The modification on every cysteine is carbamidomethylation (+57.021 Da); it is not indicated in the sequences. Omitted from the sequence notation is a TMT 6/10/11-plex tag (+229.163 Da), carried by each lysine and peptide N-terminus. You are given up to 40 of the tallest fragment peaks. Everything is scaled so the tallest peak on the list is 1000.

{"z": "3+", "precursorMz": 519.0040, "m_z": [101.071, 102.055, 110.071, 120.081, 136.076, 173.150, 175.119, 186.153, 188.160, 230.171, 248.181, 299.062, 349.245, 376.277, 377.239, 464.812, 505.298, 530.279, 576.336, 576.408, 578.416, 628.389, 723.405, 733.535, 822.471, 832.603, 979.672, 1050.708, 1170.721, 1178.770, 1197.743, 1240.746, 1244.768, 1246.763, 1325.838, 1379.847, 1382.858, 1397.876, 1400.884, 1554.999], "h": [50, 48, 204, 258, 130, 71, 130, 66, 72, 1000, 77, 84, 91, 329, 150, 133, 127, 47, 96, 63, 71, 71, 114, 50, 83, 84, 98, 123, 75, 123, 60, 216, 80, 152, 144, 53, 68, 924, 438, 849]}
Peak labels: 376.277 y1; 733.535 y2; 832.603 y3; 979.672 y4; 1050.708 y5; 1178.770 y6; 377.239 b1; 505.298 b2; 576.336 b3; 723.405 b4; 822.471 b5; 349.245 a1; 1554.999 p; 101.071 imm Q; 120.081 imm F; 230.171 cleaved tag
Matches:
1. FQAFVKK, almost certain
Calculated mass: 1553.9902 Da
Error: -0.0 ppm
Intensity explained: 51%
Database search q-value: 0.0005
Measured neutral mass: 1553.990 Da
Order taken from the database: none

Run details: Species of origin: Homo sapiens. The digesting enzyme was trypsin. Instrument for these spectra: Q Exactive HF-X. Fragment peaks have been charge-reduced to 1+ wherever their charge could be determined.